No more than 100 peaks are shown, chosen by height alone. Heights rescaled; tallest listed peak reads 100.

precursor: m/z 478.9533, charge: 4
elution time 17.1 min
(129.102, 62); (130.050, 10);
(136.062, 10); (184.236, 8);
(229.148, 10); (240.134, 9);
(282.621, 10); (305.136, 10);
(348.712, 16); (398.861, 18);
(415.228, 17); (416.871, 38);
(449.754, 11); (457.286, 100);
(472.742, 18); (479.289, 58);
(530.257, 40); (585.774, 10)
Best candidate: EKNGS[Phospho]EEDDDEKPGKR
P(correct): 90%
Next best: none in contention
Precursor mass error: -0.3 ppm; Matched intensity: 48%; Bond coverage: 4 of 15; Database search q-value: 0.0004; Protein's organism: Homo sapiens; Neutral mass: 1911.784 Da; Order taken from the database: E1-E7, D10-K12, P13-R16
Peak labels: y4²⁺ 229.148, b2-H2O 240.134, y6-H2O²⁺ 348.712, y7²⁺ 415.228, y4 457.286, y8²⁺ 472.742, y9²⁺ 530.257, y10-H2O²⁺ 585.774

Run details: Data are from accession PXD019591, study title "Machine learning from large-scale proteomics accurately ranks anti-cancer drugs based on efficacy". The material is from Homo sapiens. Experimental condition: material: cancer cell line. enzyme=trypsin. The data come from Q Exactive Plus.